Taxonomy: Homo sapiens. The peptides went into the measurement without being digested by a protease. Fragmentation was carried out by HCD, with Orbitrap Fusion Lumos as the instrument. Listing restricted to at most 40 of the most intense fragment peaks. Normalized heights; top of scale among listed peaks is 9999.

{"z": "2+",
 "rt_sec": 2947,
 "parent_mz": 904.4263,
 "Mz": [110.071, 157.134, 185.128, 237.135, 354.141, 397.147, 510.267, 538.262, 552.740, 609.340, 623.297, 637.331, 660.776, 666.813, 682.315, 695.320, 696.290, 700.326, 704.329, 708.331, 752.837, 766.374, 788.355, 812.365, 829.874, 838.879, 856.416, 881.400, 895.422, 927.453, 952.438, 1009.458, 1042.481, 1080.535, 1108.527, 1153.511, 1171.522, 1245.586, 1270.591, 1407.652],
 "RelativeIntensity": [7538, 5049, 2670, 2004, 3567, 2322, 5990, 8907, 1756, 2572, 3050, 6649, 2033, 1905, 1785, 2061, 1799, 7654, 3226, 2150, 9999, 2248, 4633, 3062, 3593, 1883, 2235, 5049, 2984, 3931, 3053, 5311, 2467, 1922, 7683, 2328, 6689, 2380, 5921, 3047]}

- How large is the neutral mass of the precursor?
  Neutral mass: 1806.838 Da; formula: (m/z − 1.00728) × 2.

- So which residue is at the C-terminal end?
  Residue: leucine or isoleucine (L/I).

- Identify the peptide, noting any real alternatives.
  1. AISEHVEDAGVHSGDATL 0.99

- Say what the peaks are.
  - y7, 700.326
- y9, 856.416
- y10, 927.453
- y11, 1042.481
- y12, 1171.522
- y13, 1270.591
- y14, 1407.652
- y14^2+, 704.329
- y16^2+, 812.365
- b2, 185.128
- b5, 538.262
- b6, 637.331
- b7, 766.374
- b8, 881.400
- b9, 952.438
- b10, 1009.458
- b11, 1108.527
- b12, 1245.586
- b12^2+, 623.297
- b13^2+, 666.813
- b14^2+, 695.320
- b15^2+, 752.837
- b16^2+, 788.355
- b17^2+, 838.879
- y7-18, 682.315
- y12-18, 1153.511
- b17-18^2+, 829.874
- a2, 157.134
- a5, 510.267
- a6, 609.340
- a11, 1080.535
- prec-18^2+, 895.422
- int HV, 237.135
- int SEH, 354.141
- int HSGD, 397.147
- immonium H, 110.071

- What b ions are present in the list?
  b2, b5, b6, b7, b8, b9, b10, b11, b12, b13, b14, b15, b16 and b17.